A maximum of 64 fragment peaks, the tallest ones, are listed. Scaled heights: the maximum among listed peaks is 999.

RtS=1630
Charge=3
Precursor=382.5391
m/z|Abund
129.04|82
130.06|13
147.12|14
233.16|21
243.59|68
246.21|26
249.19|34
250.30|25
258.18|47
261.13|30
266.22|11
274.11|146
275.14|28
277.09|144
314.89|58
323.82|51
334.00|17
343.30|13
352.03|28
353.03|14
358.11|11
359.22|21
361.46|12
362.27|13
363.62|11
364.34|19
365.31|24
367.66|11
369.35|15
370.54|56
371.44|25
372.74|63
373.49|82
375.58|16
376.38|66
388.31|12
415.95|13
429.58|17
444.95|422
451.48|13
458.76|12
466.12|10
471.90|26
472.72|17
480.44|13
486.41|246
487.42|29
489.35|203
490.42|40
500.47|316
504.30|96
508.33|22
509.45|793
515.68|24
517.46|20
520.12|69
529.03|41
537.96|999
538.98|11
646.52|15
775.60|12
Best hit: AGEIEEELKK
Confidence: firm, 99%
Other possibilities: -
Modifications: none
Error: -1.8 ppm
Explained intensity: 55%
Backbone bonds with an ion: 5 of 9
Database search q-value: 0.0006
Precursor neutral mass: 1144.595 Da
Stretches of unproven order: I4-E5, E6-K9
Peak labels: b2 (129.04); y5^2 (323.82); y7^2 (444.95); b9^2 (500.47); y8^2 (509.45); y9^2 (537.96)

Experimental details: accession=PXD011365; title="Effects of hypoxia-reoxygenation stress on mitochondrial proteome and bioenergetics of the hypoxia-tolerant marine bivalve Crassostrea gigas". This sample is of Magallana gigas origin. Conditions of this sample: material: gill mitochondria. The sample was digested using trypsin. Note that fragmentation was by CID. Fragment m/z values are accurate only to about 0.5.